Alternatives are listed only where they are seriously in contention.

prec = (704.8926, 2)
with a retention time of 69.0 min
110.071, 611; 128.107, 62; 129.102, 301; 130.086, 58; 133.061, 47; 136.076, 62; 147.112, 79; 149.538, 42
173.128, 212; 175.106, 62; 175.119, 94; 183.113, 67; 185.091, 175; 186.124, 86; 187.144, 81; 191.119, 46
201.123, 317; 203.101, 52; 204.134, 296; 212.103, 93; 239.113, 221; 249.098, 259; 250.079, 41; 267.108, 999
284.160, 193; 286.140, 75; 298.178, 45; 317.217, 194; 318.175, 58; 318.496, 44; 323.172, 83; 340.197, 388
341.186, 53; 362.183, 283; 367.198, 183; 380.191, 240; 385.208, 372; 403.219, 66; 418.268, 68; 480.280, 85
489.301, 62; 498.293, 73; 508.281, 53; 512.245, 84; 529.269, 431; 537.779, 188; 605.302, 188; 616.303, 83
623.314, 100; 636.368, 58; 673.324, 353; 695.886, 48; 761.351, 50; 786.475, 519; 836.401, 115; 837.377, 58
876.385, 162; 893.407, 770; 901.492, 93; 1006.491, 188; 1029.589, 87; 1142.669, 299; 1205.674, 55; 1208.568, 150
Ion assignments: none
Peptide: no confident match
Measured neutral mass: 1407.771 Da

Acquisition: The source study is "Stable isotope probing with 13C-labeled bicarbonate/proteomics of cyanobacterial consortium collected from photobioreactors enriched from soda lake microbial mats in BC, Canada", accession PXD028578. The sample: organism: cyanobacterial consortium (Candidatus Phormidium alkaliphilum with heterotrophic bacteria); material: cell pellet; treatment: 13C-bicarbonate (2% 13C); setting: stirred photobioreactor, 16:8 h light:dark. Peptides were produced with trypsin as the protease. The fragmentation method was HCD, and the measurements were made on Q Exactive.